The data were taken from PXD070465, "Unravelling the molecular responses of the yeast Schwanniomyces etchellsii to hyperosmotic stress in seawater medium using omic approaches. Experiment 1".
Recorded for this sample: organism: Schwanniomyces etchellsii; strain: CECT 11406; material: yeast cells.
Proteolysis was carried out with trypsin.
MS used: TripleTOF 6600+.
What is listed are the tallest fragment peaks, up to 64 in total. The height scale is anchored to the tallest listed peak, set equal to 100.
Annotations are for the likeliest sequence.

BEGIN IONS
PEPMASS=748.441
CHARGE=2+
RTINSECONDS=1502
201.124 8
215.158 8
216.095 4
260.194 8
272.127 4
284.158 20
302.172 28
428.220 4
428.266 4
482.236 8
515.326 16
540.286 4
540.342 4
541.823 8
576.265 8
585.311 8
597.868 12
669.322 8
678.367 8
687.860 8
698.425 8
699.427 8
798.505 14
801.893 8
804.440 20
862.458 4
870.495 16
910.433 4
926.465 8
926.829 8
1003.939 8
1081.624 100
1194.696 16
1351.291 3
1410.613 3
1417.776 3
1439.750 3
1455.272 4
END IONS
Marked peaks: y(2) (260.19), b(3)-H2O (284.16), b(3) (302.17), y(5) (515.33), y(12)^2 (597.87), y(7) (699.43), y(8) (798.51), y(11) (1081.62), y(12) (1194.70)
Proposed sequence: STILPGEVIAPGTLK (prob. 90%)
Modified residues: none; Chemical formula: C68H118N16O21; Theoretical neutral mass: 1494.8657 Da; Matched intensity: 53%; Bonds covered: 6 of 14; Neutral mass: 1494.867 Da; Order taken from the database: S1-I3, P5-E7, I9-A10, P11-T13, L14-K15